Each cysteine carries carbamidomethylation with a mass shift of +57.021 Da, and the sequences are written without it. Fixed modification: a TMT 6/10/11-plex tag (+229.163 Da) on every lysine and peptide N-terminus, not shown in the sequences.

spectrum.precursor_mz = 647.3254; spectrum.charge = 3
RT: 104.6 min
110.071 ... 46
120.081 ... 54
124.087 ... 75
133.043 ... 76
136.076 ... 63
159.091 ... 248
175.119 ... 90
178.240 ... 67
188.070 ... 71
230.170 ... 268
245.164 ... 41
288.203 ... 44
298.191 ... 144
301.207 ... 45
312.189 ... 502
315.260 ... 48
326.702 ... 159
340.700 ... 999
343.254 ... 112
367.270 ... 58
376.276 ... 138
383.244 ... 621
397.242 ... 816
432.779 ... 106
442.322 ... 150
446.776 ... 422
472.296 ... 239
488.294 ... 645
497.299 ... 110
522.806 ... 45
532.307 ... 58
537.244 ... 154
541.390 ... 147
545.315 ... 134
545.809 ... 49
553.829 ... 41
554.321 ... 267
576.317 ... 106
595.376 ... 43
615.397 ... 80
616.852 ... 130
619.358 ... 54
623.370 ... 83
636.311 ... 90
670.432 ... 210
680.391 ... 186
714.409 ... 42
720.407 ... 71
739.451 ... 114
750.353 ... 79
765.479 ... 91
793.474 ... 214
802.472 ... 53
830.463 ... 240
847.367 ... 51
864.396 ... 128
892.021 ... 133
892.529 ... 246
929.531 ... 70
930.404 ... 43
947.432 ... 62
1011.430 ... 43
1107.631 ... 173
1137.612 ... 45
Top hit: LVVECVM(ox)NNVTCTR
Posterior probability: 99%
Mods: oxidation on M7
Calculated monoisotopic mass: 1938.9528 Da
Error: +0.8 ppm
Backbone bonds with an ion: 11 of 13
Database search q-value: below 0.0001
Measured neutral mass: 1938.954 Da
Ions assigned:
- immonium C(cam), 133.043
- y1, 175.119
- intact tag, 230.170
- a1, 315.260
- b1, 343.254
- b2, 442.322
- y4, 537.244
- b3, 541.390
- y5, 636.311
- b4, 670.432
- y6, 750.353
- a5, 802.472
- b5, 830.463
- y7-17, 847.367
- y7, 864.396
- b6, 929.531
- y8-64, 947.432
- y8, 1011.430

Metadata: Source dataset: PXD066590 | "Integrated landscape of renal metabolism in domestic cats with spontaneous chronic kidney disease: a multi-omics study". The material is from Felis catus. Sample conditions: material: kidney medulla. Cleaved with trypsin. Acquired on Orbitrap Fusion Lumos.